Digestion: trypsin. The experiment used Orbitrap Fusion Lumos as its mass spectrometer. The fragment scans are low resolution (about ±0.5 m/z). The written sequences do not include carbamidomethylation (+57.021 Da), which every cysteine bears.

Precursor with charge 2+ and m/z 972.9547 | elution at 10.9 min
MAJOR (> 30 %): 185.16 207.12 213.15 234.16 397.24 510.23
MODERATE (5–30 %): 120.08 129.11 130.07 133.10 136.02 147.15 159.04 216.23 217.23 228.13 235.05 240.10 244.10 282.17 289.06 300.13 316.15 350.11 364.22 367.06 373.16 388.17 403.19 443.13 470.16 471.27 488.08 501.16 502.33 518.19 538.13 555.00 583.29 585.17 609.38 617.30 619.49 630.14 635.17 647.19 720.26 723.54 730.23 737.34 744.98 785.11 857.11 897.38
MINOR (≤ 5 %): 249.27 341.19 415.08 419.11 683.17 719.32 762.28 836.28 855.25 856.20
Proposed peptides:
  LVSFDQEDNCQVLYSK, secure
Mods: only the fixed ones; Calculated mass: 1943.8935 Da; Error: +0.7 ppm; Explained intensity: 55%; Bond coverage: 9 of 15; Precursor neutral mass: 1943.895 Da; Order not fixed by the main ion series: L1-V2, F4-N9
What each peak is:
  120.08 imm. F
  129.11 y_1-H2O
  136.02 imm. Y
  147.15 y_1
  185.16 a_2
  213.15 b_2
  216.23 y_2-H2O
  234.16 y_2
  282.17 b_3-H2O
  300.13 b_3
  397.24 y_3
  510.23 y_4
  609.38 y_5
  719.32 y_6-H2O
  737.34 y_6
  897.38 y_7